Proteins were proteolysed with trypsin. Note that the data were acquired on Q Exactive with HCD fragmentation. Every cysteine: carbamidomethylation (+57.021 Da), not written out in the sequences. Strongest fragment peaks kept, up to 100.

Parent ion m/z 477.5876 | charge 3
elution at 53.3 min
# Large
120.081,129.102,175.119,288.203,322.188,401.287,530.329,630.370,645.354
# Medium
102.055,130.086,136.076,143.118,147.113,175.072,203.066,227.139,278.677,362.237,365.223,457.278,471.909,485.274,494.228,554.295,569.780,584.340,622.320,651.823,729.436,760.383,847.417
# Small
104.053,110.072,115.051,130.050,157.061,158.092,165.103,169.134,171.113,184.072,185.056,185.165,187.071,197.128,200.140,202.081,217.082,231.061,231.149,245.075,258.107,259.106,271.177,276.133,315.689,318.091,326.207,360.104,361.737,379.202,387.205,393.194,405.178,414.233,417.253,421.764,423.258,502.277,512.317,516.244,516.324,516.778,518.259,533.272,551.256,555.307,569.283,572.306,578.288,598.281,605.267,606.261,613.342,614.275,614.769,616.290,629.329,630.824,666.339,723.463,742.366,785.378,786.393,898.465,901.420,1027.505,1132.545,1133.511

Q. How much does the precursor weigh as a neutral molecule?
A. That works out to 1429.741 Da: (m/z − 1.00728) × 3.

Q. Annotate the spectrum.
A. 175.119 y1 +R; 288.203 y2 +L; 401.287 y3 +L; 530.329 y4 +E; 645.354 y5 +D; 760.383 y6 +D; 847.417 y7 +S; 1132.545 y10 +GEV; 630.824 y11++ +K; 666.339 y12++ +A; 171.113 b2 +VA; 485.274 b5 +KGE; 584.340 b6 +V; 786.393 b8 +SD; 901.420 b9 +D; 158.092 y1-NH3; 271.177 y2-NH3; 512.317 y4-H2O; 742.366 y6-H2O; 143.118 a2; 457.278 a5; 471.909 precursor-NH3+++; 318.091 internal SDD; 360.104 internal DDE; 414.233 internal KGEV; 102.055 immonium E

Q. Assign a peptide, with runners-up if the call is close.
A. VAKGEVSDDELLR [99%]

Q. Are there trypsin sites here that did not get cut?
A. Uncut after K3; total 1.